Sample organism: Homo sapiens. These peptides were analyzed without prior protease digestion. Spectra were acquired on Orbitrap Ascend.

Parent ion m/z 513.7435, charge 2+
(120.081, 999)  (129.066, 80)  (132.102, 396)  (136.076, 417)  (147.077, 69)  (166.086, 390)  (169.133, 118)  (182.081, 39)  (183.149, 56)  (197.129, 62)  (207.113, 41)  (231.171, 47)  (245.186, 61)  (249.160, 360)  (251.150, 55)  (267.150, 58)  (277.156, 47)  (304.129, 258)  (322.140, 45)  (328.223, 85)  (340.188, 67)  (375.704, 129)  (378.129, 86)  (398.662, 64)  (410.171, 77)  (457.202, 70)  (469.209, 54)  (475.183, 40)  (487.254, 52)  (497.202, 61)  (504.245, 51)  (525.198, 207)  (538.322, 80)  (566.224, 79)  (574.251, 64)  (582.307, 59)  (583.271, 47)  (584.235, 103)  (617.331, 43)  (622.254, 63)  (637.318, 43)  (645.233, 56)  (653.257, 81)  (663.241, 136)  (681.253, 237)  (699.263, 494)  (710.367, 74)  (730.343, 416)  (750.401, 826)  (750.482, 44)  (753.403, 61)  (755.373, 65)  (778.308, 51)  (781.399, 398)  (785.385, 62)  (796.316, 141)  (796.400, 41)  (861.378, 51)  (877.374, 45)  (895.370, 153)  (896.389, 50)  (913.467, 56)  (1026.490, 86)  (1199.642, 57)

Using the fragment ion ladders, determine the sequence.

At charge 2+, a precursor m/z of 513.7435 gives a neutral mass of 1025.472 Da.

y ions: C-terminus first, starting mass water plus a proton (19.018):
y1 132.102: +113.084 = L/I
y2 231.171: +99.069 = V
y3 328.223: +97.052 = P
The whole peptide (MH+) lies 698.26 above the last y ion, matching a gap of unknown composition

From a start of one proton (1.007), the b ions read from the N-terminal end:
b? 322.140: +321.133 = a gap of unknown composition
b? 469.209: +147.069 = F
b? 584.235: +115.026 = D
b? 699.263: +115.028 = D
b? 796.316: +97.053 = P
MH+ minus water minus the last b ion: 212.15 = a gap that fits L/I + V (order open)

Partial sequence: <321.133>FDDPVL. L = Leu or Ile.

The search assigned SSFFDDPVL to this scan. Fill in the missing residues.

321.133 = SSF (calculated 321.132)
Total: 1025.471 Da calculated, 1025.472 Da from the precursor.

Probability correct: 99%
Peak identities: 120.081 Imm-F; 132.102 y1; 147.077 a2; 231.171 y2; 304.129 b3-H2O; 322.140 b3; 328.223 y3; 378.129 int FDD; 410.171 int FFD; 469.209 b4; 475.183 int FDDP; 497.202 int SFFD; 525.198 int FFDD; 566.224 b5-H2O; 584.235 b5; 681.253 b6-H2O; 699.263 b6; 778.308 b7-H2O; 796.316 b7; 877.374 b8-H2O